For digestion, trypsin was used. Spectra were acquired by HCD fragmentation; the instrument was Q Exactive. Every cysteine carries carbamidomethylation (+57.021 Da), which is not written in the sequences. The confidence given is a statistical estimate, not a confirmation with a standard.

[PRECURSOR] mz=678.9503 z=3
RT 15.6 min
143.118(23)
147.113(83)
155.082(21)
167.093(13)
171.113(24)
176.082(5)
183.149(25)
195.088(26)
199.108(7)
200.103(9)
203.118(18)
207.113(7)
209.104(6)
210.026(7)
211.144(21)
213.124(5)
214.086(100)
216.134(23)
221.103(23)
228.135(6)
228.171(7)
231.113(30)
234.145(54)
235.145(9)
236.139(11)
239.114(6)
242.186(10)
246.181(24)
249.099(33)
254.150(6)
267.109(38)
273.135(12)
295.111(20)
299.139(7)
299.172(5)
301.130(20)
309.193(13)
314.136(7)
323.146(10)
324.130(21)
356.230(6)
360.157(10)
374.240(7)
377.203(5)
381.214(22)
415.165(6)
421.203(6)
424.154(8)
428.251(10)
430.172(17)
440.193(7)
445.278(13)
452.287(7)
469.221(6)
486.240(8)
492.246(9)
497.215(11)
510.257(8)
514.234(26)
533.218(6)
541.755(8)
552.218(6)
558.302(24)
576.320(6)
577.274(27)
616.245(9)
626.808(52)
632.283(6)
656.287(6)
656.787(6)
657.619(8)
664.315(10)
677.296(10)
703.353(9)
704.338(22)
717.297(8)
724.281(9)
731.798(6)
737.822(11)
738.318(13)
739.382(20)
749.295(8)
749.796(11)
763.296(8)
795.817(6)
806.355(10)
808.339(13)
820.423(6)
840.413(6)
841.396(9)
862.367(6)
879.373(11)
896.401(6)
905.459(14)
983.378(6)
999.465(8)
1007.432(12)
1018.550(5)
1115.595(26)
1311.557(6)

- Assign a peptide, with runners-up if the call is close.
  FM[+15.9949]EHYYCFHGHQ[+0.9840]FSK [99%]

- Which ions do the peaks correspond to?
  y1 = 147.113 | y2 = 234.145 | y3 = 381.214 | y4 = 510.257 | y6 = 704.338 | y7 = 841.396 | y7^2 = 421.203 | y10 = 1311.557 | y10^2 = 656.287 | y11^2 = 737.822 | b2 = 295.111 | b3 = 424.154 | b5 = 724.281 | b11^2 = 763.296 | y2-H2O = 216.134 | y4-H2O = 492.246 | b2-CH4SO = 231.113 | b3-CH4SO = 360.157 | b4-CH4SO = 497.215 | b7-CH4SO = 983.378 | precursor-CH4SO^3 = 657.619 | int. GHQ[+0.9840] = 324.130 | int. EHY = 430.172 | y10^2 M+1 = 656.787 | y11^2 M+1 = 738.318

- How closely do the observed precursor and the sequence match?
  +5.0 ppm, based on a calculated m/z of 678.9469.

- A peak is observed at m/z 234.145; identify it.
  m/z 234.145 is y2: the last 2 residues (SK), charge 1+.

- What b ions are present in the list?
  b2, b3, b5 and b11.

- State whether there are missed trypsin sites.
  There are none.